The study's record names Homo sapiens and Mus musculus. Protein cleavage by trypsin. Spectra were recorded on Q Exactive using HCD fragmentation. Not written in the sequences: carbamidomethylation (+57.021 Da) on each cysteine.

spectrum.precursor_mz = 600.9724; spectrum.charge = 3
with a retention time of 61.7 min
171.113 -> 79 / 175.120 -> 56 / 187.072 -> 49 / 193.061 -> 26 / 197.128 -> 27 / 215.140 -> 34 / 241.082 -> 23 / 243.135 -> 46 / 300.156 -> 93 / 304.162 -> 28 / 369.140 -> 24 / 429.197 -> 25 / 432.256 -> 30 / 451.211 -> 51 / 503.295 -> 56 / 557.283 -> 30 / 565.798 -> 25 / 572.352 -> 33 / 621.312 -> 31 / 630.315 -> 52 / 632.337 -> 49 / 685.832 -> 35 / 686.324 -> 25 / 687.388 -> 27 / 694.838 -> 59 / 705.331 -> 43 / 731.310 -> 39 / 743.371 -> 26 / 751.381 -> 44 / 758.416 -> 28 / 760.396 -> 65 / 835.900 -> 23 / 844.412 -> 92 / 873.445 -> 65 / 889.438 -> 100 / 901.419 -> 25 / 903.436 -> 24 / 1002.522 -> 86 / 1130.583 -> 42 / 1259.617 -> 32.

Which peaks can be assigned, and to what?
175.120 y1 +R
304.162 y2 +E
432.256 y3 +K
503.295 y4 +A
632.337 y5 +E
760.396 y6 +Q
889.438 y7 +E
1002.522 y8 +L
1130.583 y9 +Q
565.798 y9²⁺
1259.617 y10 +E
630.315 y10²⁺
694.838 y11²⁺ +E
751.381 y12²⁺ +L
844.412 y14²⁺ +GQ(+0.98)
171.113 b2 +IG
300.156 b3 +Q(+0.98)
743.371 y6-NH3
557.283 y9-NH3²⁺
621.312 y10-H2O²⁺
685.832 y11-H2O²⁺
686.324 y11-NH3²⁺
835.900 y14-NH3²⁺
187.072 int. GQ(+0.98)
215.140 int. Q(+0.98)L-CO
243.135 int. Q(+0.98)L
429.197 int. GQ(+0.98)LE

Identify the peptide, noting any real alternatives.
IGQ(+0.98)LEEQLEQEAKER
Confidence: 99%

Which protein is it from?
Myosin-10 (MYH10, P35580, Homo sapiens), residues 1823 to 1837 (other genes whose proteins hold it: 1).

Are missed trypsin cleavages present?
1 found, after K13.

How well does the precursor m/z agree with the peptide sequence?
m/z (calc) = 600.9707; error = +2.9 ppm.

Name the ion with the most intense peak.
Assignment for m/z 889.438: y7, i.e. the last 7 residues (EQEAKER), charge 1+.